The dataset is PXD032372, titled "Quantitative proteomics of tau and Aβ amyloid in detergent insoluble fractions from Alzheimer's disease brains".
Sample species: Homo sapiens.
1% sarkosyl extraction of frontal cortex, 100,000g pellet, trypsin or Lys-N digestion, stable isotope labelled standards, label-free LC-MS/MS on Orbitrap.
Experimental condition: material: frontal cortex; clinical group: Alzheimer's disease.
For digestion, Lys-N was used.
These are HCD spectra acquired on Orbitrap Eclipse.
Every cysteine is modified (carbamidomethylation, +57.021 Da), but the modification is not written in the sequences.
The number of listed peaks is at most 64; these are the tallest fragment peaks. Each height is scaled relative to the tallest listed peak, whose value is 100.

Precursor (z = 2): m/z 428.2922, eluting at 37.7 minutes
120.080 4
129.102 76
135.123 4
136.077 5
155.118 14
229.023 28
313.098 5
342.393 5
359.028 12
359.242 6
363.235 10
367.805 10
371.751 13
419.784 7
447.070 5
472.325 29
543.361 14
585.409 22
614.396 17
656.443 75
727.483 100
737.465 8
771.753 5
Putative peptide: KAAILARI
Confidence in the match: 0.60
Not ruled out: KAALLLRA - 0.35
Different peptides fit this precursor.
Neutral mass: 854.570 Da
Labelled peaks (best match): 359.242 (y3), 419.784 (p-NH3++), 472.325 (y4), 585.409 (y5), 656.443 (y6), 727.483 (y7)